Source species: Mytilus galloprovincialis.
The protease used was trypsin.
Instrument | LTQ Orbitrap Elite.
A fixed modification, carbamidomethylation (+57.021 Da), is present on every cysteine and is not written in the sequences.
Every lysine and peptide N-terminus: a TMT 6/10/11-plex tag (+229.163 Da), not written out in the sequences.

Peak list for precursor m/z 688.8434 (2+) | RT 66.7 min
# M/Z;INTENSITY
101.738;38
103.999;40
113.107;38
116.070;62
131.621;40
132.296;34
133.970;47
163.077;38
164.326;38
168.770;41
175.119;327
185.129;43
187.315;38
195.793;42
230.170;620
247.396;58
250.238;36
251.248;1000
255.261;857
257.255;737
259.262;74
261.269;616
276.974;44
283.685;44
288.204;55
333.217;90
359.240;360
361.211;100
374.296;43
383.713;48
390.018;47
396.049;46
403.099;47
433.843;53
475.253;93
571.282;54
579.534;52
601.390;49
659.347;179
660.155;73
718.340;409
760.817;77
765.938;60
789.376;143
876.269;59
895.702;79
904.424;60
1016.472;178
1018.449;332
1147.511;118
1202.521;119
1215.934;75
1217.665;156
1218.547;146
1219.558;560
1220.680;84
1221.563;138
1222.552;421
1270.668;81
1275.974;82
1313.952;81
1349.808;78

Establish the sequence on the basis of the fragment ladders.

The precursor sits at m/z 688.8434 with charge 2+, so the neutral mass is 1375.672 Da.

y series, read from the C-terminus, starting from water plus a proton (19.018):
y1 175.119: +156.101 = R
y2 288.204: +113.085 = L/I
y3 359.240: +71.036 = A
y 659.347: +300.107 = tentatively H + Y, or N + W, order unknown
y 1016.472: +357.125 = a gap that this step does not resolve
From the last y ion to the intact peptide (MH+): 360.21 = M with the terminal +229.16

b series, N-terminal end first, starting from the mass of a proton (1.007):
b1 361.211: +360.204 = M with the terminal +229.16
b2 475.253: +114.042 = N
b4 718.340: +243.087 = tentatively D + Q, or E + N, or G + W, order unknown
b5 789.376: +71.036 = A
b7 1018.449: +229.073 = tentatively D + N, order unknown
From the final b ion to the full peptide (MH+, water subtracted): 340.22 = a gap that this step does not resolve

Combined: MN[243.087 Da]A[229.073 Da]ALR. These steps give only the mass of each gap. I and L are not distinguished.

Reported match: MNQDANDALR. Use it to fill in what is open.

QD accounts for the 243.087 gap (calc. 243.086).
ND accounts for the 229.073 gap (calc. 229.070).
The peptide's calculated mass is 1375.672 Da.

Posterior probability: 99%
Fragment ions:
175.119 → y1
230.170 → tag ion
288.204 → y2
333.217 → a1
359.240 → y3
361.211 → b1
475.253 → b2
571.282 → y5-NH3
659.347 → y6
718.340 → b4
789.376 → b5
1016.472 → y9
1018.449 → b7